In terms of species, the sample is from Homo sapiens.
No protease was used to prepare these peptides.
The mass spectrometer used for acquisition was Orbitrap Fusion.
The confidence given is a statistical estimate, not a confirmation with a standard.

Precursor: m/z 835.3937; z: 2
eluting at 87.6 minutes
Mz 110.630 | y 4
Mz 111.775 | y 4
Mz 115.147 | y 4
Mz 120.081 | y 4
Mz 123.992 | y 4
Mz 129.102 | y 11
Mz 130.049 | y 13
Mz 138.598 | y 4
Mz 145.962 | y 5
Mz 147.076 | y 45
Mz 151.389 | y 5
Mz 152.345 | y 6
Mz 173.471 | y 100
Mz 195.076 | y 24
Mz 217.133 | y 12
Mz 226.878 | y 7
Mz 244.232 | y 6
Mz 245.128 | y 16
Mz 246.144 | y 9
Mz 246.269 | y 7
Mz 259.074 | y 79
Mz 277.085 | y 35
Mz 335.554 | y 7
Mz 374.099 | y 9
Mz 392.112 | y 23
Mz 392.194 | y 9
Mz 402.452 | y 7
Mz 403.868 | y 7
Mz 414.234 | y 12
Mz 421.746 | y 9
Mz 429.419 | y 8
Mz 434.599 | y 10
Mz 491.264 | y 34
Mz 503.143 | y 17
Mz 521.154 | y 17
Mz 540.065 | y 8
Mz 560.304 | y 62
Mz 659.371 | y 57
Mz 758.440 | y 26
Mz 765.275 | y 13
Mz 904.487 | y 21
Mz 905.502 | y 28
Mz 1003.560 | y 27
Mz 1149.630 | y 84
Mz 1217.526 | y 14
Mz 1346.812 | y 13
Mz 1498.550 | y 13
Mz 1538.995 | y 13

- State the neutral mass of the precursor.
  Subtract 1.00728 from the m/z and multiply the result by 2: 1668.773 Da.

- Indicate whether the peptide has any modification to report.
  Yes, specifically acetylation on the N-terminus and oxidation on M2.

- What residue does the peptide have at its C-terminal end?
  Glutamine, written Q.

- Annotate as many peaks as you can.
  {"147.076": "y1 +Q", "246.144": "y2 +V", "560.304": "y5 +KGE", "659.371": "y6 +V", "758.440": "y7 +V", "905.502": "y8 +F", "1149.630": "y10 +PF", "130.049": "b1 +[+42.0106]-S", "277.085": "b2 +M[+15.9949]", "521.154": "b4 +ED", "765.275": "b6 +PF", "259.074": "b2-H2O", "503.143": "b4-H2O", "217.133": "int. PF-CO", "245.128": "int. PF", "374.099": "int. M[+15.9949]ED-H2O", "392.112": "int. M[+15.9949]ED", "392.194": "int. PFF", "414.234": "int. VKGE", "491.264": "int. PFFV", "120.081": "immonium F"}

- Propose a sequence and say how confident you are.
  [+42.0106]-SM[+15.9949]EDPFFVVKGEVQ
P(correct): 0.90
Alternative assignments: [+42.0106]-SM[+15.9949]DEPFFVVKGEVQ (0.05)
The peaks leave doubt about the order of one residue pair.